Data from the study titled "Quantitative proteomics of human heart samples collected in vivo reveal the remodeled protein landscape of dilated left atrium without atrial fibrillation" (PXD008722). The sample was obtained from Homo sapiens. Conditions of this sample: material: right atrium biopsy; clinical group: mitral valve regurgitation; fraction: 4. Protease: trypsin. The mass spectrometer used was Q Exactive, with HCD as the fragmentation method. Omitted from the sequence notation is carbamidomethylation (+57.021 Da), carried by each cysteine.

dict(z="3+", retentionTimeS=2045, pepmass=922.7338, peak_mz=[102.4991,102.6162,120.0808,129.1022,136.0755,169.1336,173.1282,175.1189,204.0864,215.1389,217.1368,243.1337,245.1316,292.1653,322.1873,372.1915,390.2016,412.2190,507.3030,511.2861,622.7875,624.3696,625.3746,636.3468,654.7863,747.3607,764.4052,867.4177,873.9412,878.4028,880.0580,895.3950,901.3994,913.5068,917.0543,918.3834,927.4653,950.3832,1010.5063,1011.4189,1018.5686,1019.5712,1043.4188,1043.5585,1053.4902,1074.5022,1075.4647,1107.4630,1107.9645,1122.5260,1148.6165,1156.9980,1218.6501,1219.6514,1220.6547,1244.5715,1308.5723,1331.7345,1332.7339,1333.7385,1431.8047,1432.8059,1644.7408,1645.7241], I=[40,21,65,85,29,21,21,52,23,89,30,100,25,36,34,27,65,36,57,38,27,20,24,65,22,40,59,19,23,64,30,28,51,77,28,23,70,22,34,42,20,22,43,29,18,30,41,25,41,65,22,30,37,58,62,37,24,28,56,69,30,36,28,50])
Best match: ELFYKADGESCSASM[+15.9949]M[+15.9949]YQEGKFR, probability 99%
Formula: C118H176N30O41S3 | Precursor mass error: +0.9 ppm | Share of listed intensity explained: 48% | Backbone bonds with an ion: 14 of 22 | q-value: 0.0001 | Organism: Homo sapiens
Fragment annotation:
243.1337	b2
215.1389	a2
927.4653	y7
390.2016	b3
120.0808	imm F
636.3468	y5
764.4052	y6
507.3030	y4
175.1189	y1
901.3994	precursor-CH4SO+++
1043.4188	y18++
1011.4189	y18-CH4SO++
1107.9645	y19++ isotope
1075.4647	y19-CH4SO++
1244.5715	y10-CH4SO
1010.5063	y8-CH4SO
322.1873	y2
1074.5022	y8
136.0755	imm Y
917.0543	precursor-NH3+++
372.1915	b3-H2O
622.7875	y10-CH4SO++
1107.4630	y19++
1308.5723	y10
918.3834	y16-CH4SO++
950.3832	y16++
654.7863	y10++
867.4177	b7
1053.4902	b9